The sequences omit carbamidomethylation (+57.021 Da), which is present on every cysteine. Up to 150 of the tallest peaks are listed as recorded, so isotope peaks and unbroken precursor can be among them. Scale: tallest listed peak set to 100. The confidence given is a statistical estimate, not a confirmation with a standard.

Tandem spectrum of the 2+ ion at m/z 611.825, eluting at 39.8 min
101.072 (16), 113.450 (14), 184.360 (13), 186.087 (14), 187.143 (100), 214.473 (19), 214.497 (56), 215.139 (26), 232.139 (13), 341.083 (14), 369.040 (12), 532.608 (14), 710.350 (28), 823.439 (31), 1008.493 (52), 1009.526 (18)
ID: TLGQISTEFAR (prob. 90%)
Modified residues: none
Intensity explained: 61%
Bond coverage: 3 of 10
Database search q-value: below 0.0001
Source protein: Sulfite reductase [ferredoxin] (sir, P9WJ03)
Protein positions: 112-122
Observed mass: 1221.635 Da
Residues whose order the peaks leave open: T1-L2, G3-Q4, S6-R11
Labelled peaks: immonium Q = 101.07 | internal GQ = 186.09 | a2 = 187.14 | b2 = 215.14 | y6 = 710.35 | y7 = 823.44 | y9 = 1008.49

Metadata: Source species: Mycobacterium tuberculosis. The sample: material: cells; medium: Middlebrook 7H9 with OADC; extract: whole-cell lysate, in-gel trypsin digest. Peptides were produced with trypsin as the protease. What were the spectra measured on? Q Exactive.